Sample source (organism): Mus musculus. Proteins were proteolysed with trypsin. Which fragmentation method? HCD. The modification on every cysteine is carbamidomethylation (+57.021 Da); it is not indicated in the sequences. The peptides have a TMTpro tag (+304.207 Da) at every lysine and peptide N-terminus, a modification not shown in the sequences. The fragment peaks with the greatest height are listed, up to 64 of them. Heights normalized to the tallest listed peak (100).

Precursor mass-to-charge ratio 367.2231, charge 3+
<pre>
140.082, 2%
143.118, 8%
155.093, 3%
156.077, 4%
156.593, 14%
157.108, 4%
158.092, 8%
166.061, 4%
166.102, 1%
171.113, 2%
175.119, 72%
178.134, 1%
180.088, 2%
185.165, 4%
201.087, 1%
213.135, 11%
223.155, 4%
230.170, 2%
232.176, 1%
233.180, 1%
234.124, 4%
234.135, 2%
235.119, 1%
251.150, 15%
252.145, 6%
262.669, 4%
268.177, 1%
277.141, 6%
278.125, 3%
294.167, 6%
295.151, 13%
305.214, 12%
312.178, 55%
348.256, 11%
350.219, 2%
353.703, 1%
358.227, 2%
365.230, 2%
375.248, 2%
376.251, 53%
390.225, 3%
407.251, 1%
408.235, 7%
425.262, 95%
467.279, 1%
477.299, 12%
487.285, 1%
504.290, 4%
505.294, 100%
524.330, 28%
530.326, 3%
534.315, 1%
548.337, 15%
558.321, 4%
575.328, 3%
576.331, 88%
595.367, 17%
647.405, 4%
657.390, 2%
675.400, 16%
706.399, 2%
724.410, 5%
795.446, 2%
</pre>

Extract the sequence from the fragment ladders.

From precursor m/z 367.2231 and charge 3+, the neutral mass comes to 1098.647 Da.

Take water plus a proton (19.018) as the start and read the y series from the C-terminus:
y1 175.119: +156.101 = R
y2 312.178: +137.059 = H
y3 425.262: +113.084 = L/I
y4 524.330: +99.068 = V
y5 595.367: +71.037 = A
y6 724.410: +129.043 = E
What is left from the last y ion to MH+: 375.24 = A with the terminal +304.21

The b ladder begins at 1.007 (a proton) and is read from the N-terminus:
b1 376.251: +375.244 = A with the terminal +304.21
b2 505.294: +129.043 = E
b3 576.331: +71.037 = A
b4 675.400: +99.069 = V
Gap between the last b ion and the whole peptide (MH+, less water): 406.24 = a gap (residues unknown)

It matches AEAVLHR, which is 1098.647 Da by calculation. These steps cannot tell L from I.

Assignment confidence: almost certain
Peak labels:
internal-AV-28	143.118
y(2)^2	156.593
y(1)-18	157.108
y(1)-17	158.092
internal-AV	171.113
y(1)	175.119
internal-EA	201.087
y(3)^2	213.135
internal-LH-28	223.155
internal-LH	251.150
y(4)^2	262.669
y(2)-18	294.167
y(2)-17	295.151
tag ion	305.214
y(2)	312.178
a(1)	348.256
internal-VLH	350.219
y(6)-18^2	353.703
b(1)	376.251
y(3)-18	407.251
y(3)-17	408.235
y(3)	425.262
a(2)	477.299
b(2)-18	487.285
b(2)	505.294
y(4)	524.330
a(3)	548.337
b(3)-18	558.321
b(3)	576.331
y(5)	595.367
a(4)	647.405
b(4)-18	657.390
b(4)	675.400
y(6)-18	706.399
y(6)	724.410